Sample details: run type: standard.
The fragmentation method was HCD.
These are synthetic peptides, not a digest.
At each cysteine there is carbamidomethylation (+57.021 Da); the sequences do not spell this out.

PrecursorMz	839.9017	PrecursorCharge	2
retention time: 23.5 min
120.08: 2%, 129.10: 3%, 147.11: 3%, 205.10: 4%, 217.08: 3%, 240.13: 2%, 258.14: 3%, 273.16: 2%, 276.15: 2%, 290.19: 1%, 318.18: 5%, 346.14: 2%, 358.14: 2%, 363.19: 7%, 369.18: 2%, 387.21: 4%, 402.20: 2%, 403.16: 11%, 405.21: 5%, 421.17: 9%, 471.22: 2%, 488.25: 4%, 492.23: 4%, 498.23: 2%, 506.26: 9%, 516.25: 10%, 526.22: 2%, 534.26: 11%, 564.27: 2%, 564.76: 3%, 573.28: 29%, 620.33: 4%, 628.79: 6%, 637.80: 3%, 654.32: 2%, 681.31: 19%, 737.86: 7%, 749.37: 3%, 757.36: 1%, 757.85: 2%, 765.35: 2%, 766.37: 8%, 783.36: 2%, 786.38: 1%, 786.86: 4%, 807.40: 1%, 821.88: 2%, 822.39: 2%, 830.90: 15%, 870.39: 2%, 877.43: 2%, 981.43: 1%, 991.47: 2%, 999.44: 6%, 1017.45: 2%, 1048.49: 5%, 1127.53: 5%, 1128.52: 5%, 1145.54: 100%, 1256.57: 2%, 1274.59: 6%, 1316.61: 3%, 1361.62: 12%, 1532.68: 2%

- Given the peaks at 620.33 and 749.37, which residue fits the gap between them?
  Subtraction gives 129.04, which matches the residue mass of glutamate (E) (129.04).

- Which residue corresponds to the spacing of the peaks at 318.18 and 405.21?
  The step is 87.03; serine (S) has residue mass 87.03 and matches it.

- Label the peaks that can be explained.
  1145.54 -> y10 | 573.28 -> y10²⁺ | 681.31 -> y12²⁺ | 830.90 -> parent-H2O²⁺ | 1361.62 -> y12 | 534.26 -> b5 | 516.25 -> b5-H2O | 506.26 -> a5 | 766.37 -> y14²⁺ | 737.86 -> y13²⁺ | 363.19 -> y3 | 1274.59 -> y11 | 628.79 -> y11-H2O²⁺ | 318.18 -> b3 | 1128.52 -> y10-NH3 | 1048.49 -> y9 | 405.21 -> b4 | 1127.53 -> y10-H2O | 620.33 -> y5 | 205.10 -> b2 | 387.21 -> b4-H2O | 492.23 -> y4 | 637.80 -> y11²⁺ | 217.08 -> int SE | 147.11 -> y1 | 258.14 -> y2-H2O | 129.10 -> y1-H2O | 564.76 -> y10-NH3²⁺ | 1316.61 -> b12 | 749.37 -> y6 | 654.32 -> int PGNQEK | 1532.68 -> b14 | 120.08 -> imm(F) | 1256.57 -> y11-H2O | 991.47 -> y8 | 276.15 -> y2 | 877.43 -> y7 | 564.27 -> y10-H2O²⁺ | 526.22 -> int PGNQE | 757.36 -> y14-H2O²⁺ | 290.19 -> a3

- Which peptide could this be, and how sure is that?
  {"FGISEPGNQEKESEK": "99%"}

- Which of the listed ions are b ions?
  b2, b3, b4, b5, b12 and b14.

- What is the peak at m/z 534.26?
  m/z 534.26 = b5; the first 5 residues (FGISE), charge 1+.

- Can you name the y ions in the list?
  y1, y2, y3, y4, y5, y6, y7, y8, y9, y10, y11, y12, y13 and y14.

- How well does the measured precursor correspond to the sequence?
  We calculate m/z 839.8996, so the error is +2.5 ppm.